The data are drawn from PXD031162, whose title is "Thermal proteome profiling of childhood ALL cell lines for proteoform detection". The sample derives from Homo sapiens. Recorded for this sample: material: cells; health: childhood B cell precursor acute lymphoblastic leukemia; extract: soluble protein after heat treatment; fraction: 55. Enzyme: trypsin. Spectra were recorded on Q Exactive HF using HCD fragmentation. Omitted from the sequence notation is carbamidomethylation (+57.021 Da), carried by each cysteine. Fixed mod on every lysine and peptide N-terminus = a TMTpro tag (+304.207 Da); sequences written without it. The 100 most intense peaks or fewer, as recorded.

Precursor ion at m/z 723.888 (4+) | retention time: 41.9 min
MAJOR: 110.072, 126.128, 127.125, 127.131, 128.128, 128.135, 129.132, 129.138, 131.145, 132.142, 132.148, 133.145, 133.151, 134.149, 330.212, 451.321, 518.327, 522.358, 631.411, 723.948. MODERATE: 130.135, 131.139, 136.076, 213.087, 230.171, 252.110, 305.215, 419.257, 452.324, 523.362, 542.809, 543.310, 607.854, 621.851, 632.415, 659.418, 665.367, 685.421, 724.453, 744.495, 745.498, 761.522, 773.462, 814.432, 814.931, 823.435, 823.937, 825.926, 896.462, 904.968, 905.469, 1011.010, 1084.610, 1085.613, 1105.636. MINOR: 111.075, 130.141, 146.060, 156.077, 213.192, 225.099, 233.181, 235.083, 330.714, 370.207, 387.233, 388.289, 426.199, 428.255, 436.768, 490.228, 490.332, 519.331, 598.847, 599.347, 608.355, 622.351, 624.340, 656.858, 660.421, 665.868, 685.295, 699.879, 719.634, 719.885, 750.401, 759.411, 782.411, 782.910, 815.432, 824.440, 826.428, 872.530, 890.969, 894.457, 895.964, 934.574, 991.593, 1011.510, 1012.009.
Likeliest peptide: NVIIW(kyn)GNHSSTQYPDVNHAK
Assignment confidence: fairly high, 90%
PTMs: oxidation to kynurenine on W5 | Molecular formula: C116[13C]14H200N32[15N]4O38 | Theoretical neutral mass: 2891.5175 Da | Matched intensity: 89% | Neutral mass: 2891.523 Da | Residues the ladder does not order: S10-T11, P14-D15
Explained peaks:
y1	451.321
y2	522.358
y3	659.418
y3^2	330.212
y4	773.462
y4^2	387.233
y5	872.530
y5^2	436.768
y7	1084.610
y7^2	542.809
y8^2	624.340
y11^2	782.411
y12^2	825.926
y13^2	894.457
b1	419.257
b2	518.327
b3	631.411
b4	744.495
b5	934.574
b6	991.593
b7	1105.636
b8^2	621.851
b9^2	665.367
b11^2	759.411
b12^2	823.435
b13^2	904.968
b15^2	1011.010
y5-NH3^2	428.255
b9-NH3^2	656.858
b10-H2O^2	699.879
b11-H2O^2	750.401
b12-H2O^2	814.432
b13-H2O^2	895.964
b13-NH3^2	896.462
a2	490.332
p-NH3^4	719.634
internal-PD	213.087
internal-HS	225.099
internal-NH	252.110
internal-PDVN	426.199
internal-TQYP	490.228
immonium H	110.072
immonium Y	136.076
tag ion	305.215
tag reporter	126.128
tag reporter	127.125
tag reporter	127.131
tag reporter	128.128
tag reporter	128.135
tag reporter	129.132
tag reporter	129.138
tag reporter	130.135
tag reporter	130.141
tag reporter	131.139
tag reporter	131.145
tag reporter	132.142
tag reporter	132.148
tag reporter	133.145
tag reporter	133.151
tag reporter	134.149
immonium H isotope	111.075
y3^2 isotope	330.714
y1 isotope	452.324
b2 isotope	519.331
y2 isotope	523.362
y7^2 isotope	543.310
b8^2 isotope	622.351
b3 isotope	632.415
y3 isotope	660.421
b9^2 isotope	665.868
p-NH3^4 isotope	719.885
b4 isotope	745.498
y11^2 isotope	782.910
b12-H2O^2 isotope	814.931
b12-H2O^2 2nd isotope	815.432
b12^2 isotope	823.937
b12^2 2nd isotope	824.440
y12^2 isotope	826.428
b13^2 isotope	905.469
b15^2 isotope	1011.510
b15^2 2nd isotope	1012.009
y7 isotope	1085.613